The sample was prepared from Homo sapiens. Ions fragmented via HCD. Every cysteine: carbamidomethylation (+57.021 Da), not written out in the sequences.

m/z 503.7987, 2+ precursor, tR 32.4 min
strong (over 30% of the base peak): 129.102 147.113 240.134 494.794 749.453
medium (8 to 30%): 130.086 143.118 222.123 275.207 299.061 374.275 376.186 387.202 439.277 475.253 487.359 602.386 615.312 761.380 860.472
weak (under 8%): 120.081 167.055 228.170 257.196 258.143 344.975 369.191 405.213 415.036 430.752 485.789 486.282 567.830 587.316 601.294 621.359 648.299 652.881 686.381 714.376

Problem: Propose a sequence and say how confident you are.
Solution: EKFDIVKK
Match probability: 0.99

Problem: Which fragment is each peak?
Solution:
immonium F	120.081
y(1)-H2O	129.102
y(1)-NH3	130.086
y(1)	147.113
int(VK)	228.170
b(2)-H2O	240.134
y(2)-H2O	257.196
b(2)	258.143
y(2)	275.207
y(3)	374.275
int(FDI)	376.186
b(3)-H2O	387.202
b(3)	405.213
y(7)^2	439.277
int(FDIV)	475.253
y(4)	487.359
prec-H2O^2	494.794
y(5)	602.386
b(5)-H2O	615.312
b(6)-H2O	714.376
y(6)	749.453

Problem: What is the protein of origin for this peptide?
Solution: Arfaptin-2 (ARFIP2, P53365), residues 91 to 98.

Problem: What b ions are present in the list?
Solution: b2 and b3.

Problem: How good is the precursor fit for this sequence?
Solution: Theoretical m/z = 503.8002, thus error = -3.0 ppm.